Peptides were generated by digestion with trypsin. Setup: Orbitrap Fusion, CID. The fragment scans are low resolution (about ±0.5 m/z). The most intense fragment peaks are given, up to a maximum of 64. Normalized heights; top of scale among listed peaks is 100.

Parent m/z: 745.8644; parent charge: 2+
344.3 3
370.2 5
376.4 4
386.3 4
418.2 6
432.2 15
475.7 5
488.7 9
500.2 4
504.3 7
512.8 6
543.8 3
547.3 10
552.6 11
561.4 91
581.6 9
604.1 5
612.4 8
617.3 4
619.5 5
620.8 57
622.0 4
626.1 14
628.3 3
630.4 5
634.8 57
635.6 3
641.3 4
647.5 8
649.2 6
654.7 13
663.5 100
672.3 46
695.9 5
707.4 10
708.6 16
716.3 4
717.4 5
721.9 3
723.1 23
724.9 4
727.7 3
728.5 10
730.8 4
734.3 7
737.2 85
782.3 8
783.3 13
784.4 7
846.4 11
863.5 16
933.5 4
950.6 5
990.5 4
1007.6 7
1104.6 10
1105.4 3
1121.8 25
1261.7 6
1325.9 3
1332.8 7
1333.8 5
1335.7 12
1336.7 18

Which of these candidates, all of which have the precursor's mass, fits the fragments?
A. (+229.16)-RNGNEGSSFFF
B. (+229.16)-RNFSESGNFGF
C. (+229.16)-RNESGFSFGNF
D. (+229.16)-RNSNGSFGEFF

B, that is, (+229.16)-RNFSESGNFGF.

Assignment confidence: 99%
What each peak is:
b10++: 663.5
b8++: 561.4
parent-H2O++: 737.2
b9++: 634.8
b8+: 1121.8
b5+: 863.5
b5-NH3+: 846.4
b8-NH3+: 1104.6
b3+: 647.5
b7+: 1007.6
y3+: 370.2
b4-NH3+: 717.4
b6+: 950.6
a3+: 619.5
b3-NH3+: 630.4
b2+: 500.2
b7-NH3+: 990.5
b6-NH3+: 933.5
b1+: 386.3
y6+: 628.3
b10+: 1325.9